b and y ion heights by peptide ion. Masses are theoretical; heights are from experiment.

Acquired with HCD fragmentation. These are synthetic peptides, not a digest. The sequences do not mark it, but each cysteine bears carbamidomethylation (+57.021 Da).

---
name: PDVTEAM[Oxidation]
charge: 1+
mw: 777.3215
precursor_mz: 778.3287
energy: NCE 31
mz: [166.053,213.087,237.090,312.155,366.133,413.203,467.181,542.246,566.249,613.283,681.276]
relInt: [100,18,22,46,9,31,37,61,10,70,2]
ion: ["y1","b2","y2","b3","y3","b4","y4","b5","y5","b6","y6"]

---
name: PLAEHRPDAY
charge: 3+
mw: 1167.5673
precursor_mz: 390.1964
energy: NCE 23
mz: [182.081,211.144,253.118,274.645,282.181,352.696,379.683,411.224,444.204,458.735,465.198,479.723,494.254,536.265,621.299,758.358]
relInt: [38,7,5,3,2,12,4,3,2,84,7,19,100,33,5,2]
ion: ["y1","b2","y2","b5++","b3","b6++","y6++","b4","y7++","b8++","y4","y8++","b9++","y9++","y5","y6"]

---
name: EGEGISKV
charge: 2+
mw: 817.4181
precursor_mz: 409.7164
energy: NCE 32
mz: [118.086,187.071,223.652,246.181,316.114,333.213,351.177,373.135,446.297,503.319,632.361,689.383,701.346]
relInt: [17,46,2,44,2,100,10,1,13,44,5,9,2]
ion: ["y1","b2","y4++","y2","b3","y3","b7++","b4","y4","y5","y6","y7","b7"]

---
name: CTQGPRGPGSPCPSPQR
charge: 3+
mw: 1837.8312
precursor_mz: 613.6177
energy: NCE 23
mz: [262.086,292.661,390.144,400.230,421.203,427.701,447.166,456.211,464.719,499.727,541.756,548.254,570.267,584.315,628.269,696.844,700.320,720.311,725.354,744.346,757.341,789.384,839.908,841.398,911.415,998.447,1255.531]
relInt: [20,17,7,6,100,1,6,1,5,27,4,5,1,91,48,18,1,2,61,8,2,57,6,30,4,54,6]
ion: ["b2","y5++","b3","y3","y7++","b8++","b4","b9++","y8++","b10++","y10++","b11++","y11++","y5","b12++","y13++","b6","b14++","y14++","y6","b7","y15++","y16++","y7","b9","b10","b12"]

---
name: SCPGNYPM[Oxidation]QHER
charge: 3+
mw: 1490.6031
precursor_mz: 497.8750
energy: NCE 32
mz: [175.119,248.070,304.162,358.661,407.187,441.220,488.719,545.740,569.279,574.251,622.777,716.314,813.367,976.431,1090.474,1147.495]
relInt: [13,61,11,1,32,18,14,9,12,25,100,7,91,14,5,10]
ion: ["y1","b2","y2","y5++","y6++","y3","y7++","y8++","y4","y9++","y10++","y5","y6","y7","y8","y9"]

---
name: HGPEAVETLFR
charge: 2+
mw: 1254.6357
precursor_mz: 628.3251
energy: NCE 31
mz: [175.119,195.088,322.187,421.183,492.220,531.285,536.319,559.796,591.289,665.362,764.430,821.379,835.467,934.463,964.510,1061.563,1081.531,1118.584]
relInt: [19,74,3,6,3,8,10,7,3,16,23,2,25,2,16,100,2,95]
ion: ["y1","b2","y2","b4","b5","y9++","y4","y10++","b6","y5","y6","b8","y7","b9","y8","y9","b10","y10"]

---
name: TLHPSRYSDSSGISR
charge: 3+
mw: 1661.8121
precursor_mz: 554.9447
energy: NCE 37
mz: [175.119,215.139,352.198,432.257,519.289,564.276,606.321,607.792,656.318,721.348,724.847,808.380,971.443]
relInt: [6,3,9,2,2,2,17,6,100,2,17,3,5]
ion: ["y1","b2","b3","y4","y5","y10++","y6","y11++","y12++","y7","y13++","y8","y9"]

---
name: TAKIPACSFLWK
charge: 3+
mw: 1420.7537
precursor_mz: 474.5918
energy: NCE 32
mz: [147.113,173.092,256.166,291.684,297.176,301.187,333.192,340.692,371.699,414.271,420.707,446.276,504.752,511.324,561.294,582.361,593.345,625.342,660.860,680.377,742.392,829.424,840.407,911.444,976.492,1008.497,1121.581]
relInt: [30,25,21,6,2,23,94,1,2,100,6,44,36,8,3,36,34,4,2,62,3,5,36,12,4,62,6]
ion: ["y1","b2","b5++","b6++","y4++","b3","y2","y5++","b7++","b4","y6++","y3","y8++","b5","y9++","b6","y4","y10++","y11++","y5","b7","b8","y6","y7","b9","y8","y9"]

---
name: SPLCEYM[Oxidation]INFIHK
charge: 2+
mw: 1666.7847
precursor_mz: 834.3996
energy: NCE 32
mz: [147.113,185.092,284.172,298.176,397.256,458.207,544.324,587.249,658.367,685.815,742.357,750.313,761.347,771.451,790.884,897.348,918.487,1010.432,1081.550,1210.593,1271.543,1370.623,1384.628,1483.707]
relInt: [22,83,100,51,25,25,19,26,39,11,11,21,8,24,18,12,23,5,36,30,9,45,5,14]
ion: ["y1","b2","y2","b3","y3","b4","y4","b5","y5","y10++","y11++","b6","b12++","y6","y12++","b7","y7","b8","y8","y9","b10","y10","b11","y11"]

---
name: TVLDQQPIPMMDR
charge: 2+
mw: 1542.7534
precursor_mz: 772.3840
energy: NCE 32
mz: [175.119,201.123,290.146,314.207,421.186,552.227,649.280,685.352,762.364,859.416,1230.561,1343.645]
relInt: [18,37,2,11,4,3,72,3,5,100,18,14]
ion: ["y1","b2","y2","b3","y3","y4","y5","b6","y6","y7","y10","y11"]

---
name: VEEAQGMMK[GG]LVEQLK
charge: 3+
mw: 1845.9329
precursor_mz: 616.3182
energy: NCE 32
mz: [147.113,229.118,260.197,358.161,388.255,429.198,486.298,517.298,551.818,614.278,616.366,645.849,709.878,729.451,745.397,809.918,874.440,971.588,1102.629,1231.581,1233.669,1290.691]
relInt: [25,72,19,12,13,4,11,47,13,4,100,8,8,69,13,16,14,33,32,3,11,33]
ion: ["y1","b2","y2","b3","y3","b4","y7++","y4","y8++","b6","y5","y10++","y11++","y6","y12++","y13++","y14++","y7","y8","b10","y9","y10"]

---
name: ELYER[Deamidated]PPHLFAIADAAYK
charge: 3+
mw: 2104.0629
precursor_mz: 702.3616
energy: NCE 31
mz: [147.113,243.134,310.176,381.213,452.250,567.277,610.327,638.314,658.854,707.380,751.398,785.922,822.436,850.444,931.975,969.504,1082.588,1219.647,1316.700,1413.753]
relInt: [7,10,9,1,5,3,11,4,7,100,4,7,6,1,6,10,5,2,4,6]
ion: ["y1","b2","y2","y3","y4","y5","y11++","y6","y12++","y13++","y7","y14++","y8","y15++","y16++","y9","y10","y11","y12","y13"]